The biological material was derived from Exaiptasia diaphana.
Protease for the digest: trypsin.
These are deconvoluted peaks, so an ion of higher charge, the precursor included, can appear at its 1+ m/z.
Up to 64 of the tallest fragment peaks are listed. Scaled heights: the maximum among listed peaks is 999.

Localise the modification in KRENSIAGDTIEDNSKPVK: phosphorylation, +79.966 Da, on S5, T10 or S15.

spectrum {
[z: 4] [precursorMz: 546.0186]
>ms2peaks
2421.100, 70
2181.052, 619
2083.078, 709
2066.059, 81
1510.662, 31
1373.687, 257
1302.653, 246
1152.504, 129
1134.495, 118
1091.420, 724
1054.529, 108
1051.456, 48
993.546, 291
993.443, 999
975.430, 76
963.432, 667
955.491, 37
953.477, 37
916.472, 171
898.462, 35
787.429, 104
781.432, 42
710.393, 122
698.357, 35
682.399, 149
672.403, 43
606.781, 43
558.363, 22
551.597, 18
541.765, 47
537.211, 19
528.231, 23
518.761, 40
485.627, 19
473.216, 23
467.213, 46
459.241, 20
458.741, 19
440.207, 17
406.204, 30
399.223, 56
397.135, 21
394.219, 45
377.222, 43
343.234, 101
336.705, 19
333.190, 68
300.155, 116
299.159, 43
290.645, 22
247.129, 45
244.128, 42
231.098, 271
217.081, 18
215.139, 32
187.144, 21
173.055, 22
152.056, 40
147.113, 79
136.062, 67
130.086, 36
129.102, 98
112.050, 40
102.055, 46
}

KRENS[Phospho]IAGDTIEDNSKPVK, with S5 as the site. The assignment to S5 agrees with b9 at 1051.456, y12 at 1302.653 and y13 at 1373.687, while the assignment to T10 does not. A fit to y8 at 916.472, y12 at 1302.653 and y13 at 1373.687 is obtained with S5 and not with S15.

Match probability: 0.99
Ion assignments: 147.113: y1, 343.234: y3, 558.363: y5, 672.403: y6, 336.705: y6++, 787.429: y7, 394.219: y7++, 916.472: y8, 458.741: y8++, 1302.653: y12, 1373.687: y13, 440.207: b7++, 1051.456: b9, 1152.504: b10, 129.102: y1-H2O, 130.086: y1-NH3, 898.462: y8-H2O, 299.159: b5-H3PO4++, 710.393: b6-H3PO4, 781.432: b7-H3PO4, 953.477: b9-H3PO4, 1054.529: b10-H3PO4, 1134.495: b10-H2O, 541.765: prec-NH3++++, 2181.052: prec, 102.055: imm E, 459.241: y8++ isotope